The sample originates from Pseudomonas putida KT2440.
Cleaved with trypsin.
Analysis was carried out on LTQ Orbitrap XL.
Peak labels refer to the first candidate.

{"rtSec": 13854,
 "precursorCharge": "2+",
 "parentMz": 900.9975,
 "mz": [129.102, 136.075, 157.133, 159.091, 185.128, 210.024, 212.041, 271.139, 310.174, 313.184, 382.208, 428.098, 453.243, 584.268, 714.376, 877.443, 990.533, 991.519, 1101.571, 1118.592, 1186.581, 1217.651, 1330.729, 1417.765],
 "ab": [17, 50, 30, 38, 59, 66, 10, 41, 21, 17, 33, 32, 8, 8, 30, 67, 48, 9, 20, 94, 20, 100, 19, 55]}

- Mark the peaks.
  310.174 -> y(2) +YK, 714.376 -> y(6), 877.443 -> y(7) +Y, 990.533 -> y(8) +I, 1118.592 -> y(9) +Q, 1217.651 -> y(10) +V, 1330.729 -> y(11) +L, 1417.765 -> y(12) +S, 185.128 -> b(2) +IA, 313.184 -> b(4) +AG, 129.102 -> y(1)-H2O, 1101.571 -> y(9)-NH3, 453.243 -> b(6)-H2O, 157.133 -> a(2), 271.139 -> internal-AAGA, 136.075 -> immonium Y

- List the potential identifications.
  IAAGASLVQIYSGFIYK [near certain]